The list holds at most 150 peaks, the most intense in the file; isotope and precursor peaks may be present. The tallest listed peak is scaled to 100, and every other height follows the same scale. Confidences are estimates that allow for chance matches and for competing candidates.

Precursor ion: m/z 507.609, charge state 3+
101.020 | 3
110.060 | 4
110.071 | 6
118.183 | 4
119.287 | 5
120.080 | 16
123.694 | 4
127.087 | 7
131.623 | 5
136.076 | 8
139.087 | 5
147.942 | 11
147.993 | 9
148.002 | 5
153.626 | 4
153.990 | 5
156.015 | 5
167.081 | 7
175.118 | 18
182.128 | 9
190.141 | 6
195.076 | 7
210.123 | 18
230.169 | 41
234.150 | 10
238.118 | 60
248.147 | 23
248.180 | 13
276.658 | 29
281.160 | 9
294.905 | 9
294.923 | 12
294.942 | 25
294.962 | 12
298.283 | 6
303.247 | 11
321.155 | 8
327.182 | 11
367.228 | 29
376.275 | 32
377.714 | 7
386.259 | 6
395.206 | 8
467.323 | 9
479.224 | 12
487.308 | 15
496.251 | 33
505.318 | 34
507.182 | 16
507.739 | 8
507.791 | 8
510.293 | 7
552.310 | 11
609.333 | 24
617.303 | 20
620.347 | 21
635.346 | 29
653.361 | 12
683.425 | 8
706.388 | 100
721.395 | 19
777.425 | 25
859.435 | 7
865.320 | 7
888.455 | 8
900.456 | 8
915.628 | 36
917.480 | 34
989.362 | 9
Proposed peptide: (tmt)-HQGTFTDEK(tmt)
Est. probability: 0.99
PTMs: a TMT 6/10/11-plex tag on the N-terminus and a TMT 6/10/11-plex tag on K9; Elemental formula: C61[13C]8H107N15[15N]2O21; Monoisotopic mass: 1519.8037 Da; Matched intensity: 31%; Taxon: Canis lupus; Precursor neutral mass: 1519.805 Da; Order not shown by the fragments: none
Identified fragments: 376.275 y1 +K(tmt), 505.318 y2 +E, 620.347 y3 +D, 721.395 y4 +T, 367.228 b1 +(tmt)-H, 248.147 b2++ +Q, 552.310 b3 +G, 276.658 b3++, 653.361 b4 +T, 327.182 b4++, 487.308 y2-H2O, 635.346 b4-H2O, 110.071 imm(H), 120.080 imm(F), 230.169 cleaved tag

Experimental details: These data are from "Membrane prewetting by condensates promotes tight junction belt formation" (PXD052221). Sample: Canis lupus familiaris. The sample: strain: MDCK-II. The digestion used trypsin. The instrument was Orbitrap Fusion Lumos.